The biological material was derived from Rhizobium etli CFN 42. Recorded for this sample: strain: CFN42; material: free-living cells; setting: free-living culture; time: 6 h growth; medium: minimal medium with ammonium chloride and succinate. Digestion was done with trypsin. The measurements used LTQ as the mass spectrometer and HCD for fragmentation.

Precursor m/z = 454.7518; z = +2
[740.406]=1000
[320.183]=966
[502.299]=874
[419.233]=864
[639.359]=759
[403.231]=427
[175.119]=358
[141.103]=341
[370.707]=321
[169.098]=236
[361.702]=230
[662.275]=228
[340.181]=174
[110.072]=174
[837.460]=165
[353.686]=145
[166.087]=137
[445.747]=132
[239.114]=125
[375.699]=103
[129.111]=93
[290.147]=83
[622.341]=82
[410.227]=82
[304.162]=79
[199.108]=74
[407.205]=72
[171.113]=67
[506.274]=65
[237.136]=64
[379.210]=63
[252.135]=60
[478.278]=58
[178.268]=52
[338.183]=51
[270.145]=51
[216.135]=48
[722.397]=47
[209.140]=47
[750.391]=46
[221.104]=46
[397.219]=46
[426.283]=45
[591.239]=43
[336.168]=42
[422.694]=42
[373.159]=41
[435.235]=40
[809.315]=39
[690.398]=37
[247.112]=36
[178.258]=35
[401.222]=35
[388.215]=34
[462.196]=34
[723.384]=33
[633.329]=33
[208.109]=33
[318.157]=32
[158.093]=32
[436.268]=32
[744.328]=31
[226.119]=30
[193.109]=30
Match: APTHVVER [99%]
Mods: none
Precursor error: +1.6 ppm
Intensity explained: 81%
Bonds covered: 7 of 7
Observed mass: 907.489 Da
Stretches of unproven order: none
Identified fragments: 110.072 imm. H | 141.103 a2 | 158.093 y1-NH3 | 169.098 b2 | 171.113 internal PT-CO | 175.119 y1 | 199.108 internal PT | 209.140 internal HV-CO | 221.104 internal TH-H2O | 237.136 internal HV | 239.114 internal TH | 252.135 b3-H2O | 270.145 b3 | 304.162 y2 | 318.157 internal PTH-H2O | 320.183 y5++ | 336.168 internal PTH | 338.183 internal THV | 361.702 y6-H2O++ | 370.707 y6++ | 379.210 a4 | 403.231 y3 | 407.205 b4 | 410.227 y7-H2O++ | 419.233 y7++ | 435.235 internal PTHV | 445.747 p-H2O++ | 478.278 a5 | 502.299 y4 | 506.274 b5 | 639.359 y5 | 722.397 y6-H2O | 723.384 y6-NH3 | 740.406 y6 | 837.460 y7